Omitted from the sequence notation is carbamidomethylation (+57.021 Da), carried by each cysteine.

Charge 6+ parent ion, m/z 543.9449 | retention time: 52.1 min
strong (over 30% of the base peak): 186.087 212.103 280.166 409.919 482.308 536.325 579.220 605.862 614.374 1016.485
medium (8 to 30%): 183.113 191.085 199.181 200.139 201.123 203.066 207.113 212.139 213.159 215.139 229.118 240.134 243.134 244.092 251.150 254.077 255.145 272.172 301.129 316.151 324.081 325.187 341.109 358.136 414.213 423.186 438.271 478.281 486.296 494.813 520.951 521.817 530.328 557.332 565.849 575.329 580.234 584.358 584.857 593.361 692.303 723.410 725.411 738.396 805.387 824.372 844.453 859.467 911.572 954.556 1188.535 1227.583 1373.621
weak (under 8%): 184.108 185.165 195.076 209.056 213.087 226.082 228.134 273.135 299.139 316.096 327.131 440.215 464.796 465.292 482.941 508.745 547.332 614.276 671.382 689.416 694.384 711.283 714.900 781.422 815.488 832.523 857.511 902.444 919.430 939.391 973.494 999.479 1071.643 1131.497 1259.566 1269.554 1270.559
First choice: NAGDPNILHYYDPNIDSMPAAPPRRPIPR isolated at M+1
Reliability: 0.80
Not ruled out: NAGDPN[Deamidated]ILHYYDPNIDSMPAAPPRRPIPR (0.05)
Either deamidation, or the instrument picked a heavier isotope.
Measured neutral mass: 3257.626 Da (M+1 peak)
Identified fragments (top candidate): 186.087 b2+ | 226.082 b3-NH3+ | 240.134 internal PAA | 244.092 internal AGD | 255.145 y2-NH3+ | 272.172 y2+ | 316.151 internal IDS | 325.187 internal PNI | 327.131 internal DPN | 341.109 b4-NH3+ | 358.136 b4+ | 409.919 y11+++ | 414.213 internal LHY | 438.271 internal PNIL | 440.215 internal DPNI | 482.308 y4+ | 486.296 y8-NH3++ | 494.813 y8++ | 520.951 y14+++ | 521.817 y9-NH3++ | 530.328 y9++ | 557.332 y10-NH3++ | 565.849 y10++ | 575.329 internal PNILH | 579.220 internal HYYD | 605.862 y11-NH3++ | 614.374 y11++ | 671.382 y12-NH3++ | 714.900 y13-NH3++ | 723.410 y13++ | 738.396 internal PNILHY | 1373.621 b12+

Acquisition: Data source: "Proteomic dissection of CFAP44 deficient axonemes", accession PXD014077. The sample analysed here came from Leishmania mexicana MHOM/GT/2001/U1103. Recorded for this sample: strain: MHOM/GT/2001/U1103 Cas9 T7; material: flagellar skeletons (axonemes) of promastigotes; genotype: parental (Cas9 T7); extract: detergent- and salt-insoluble flagellar skeleton fraction. Digestion protease: trypsin. Data were collected with HCD fragmentation on Q Exactive.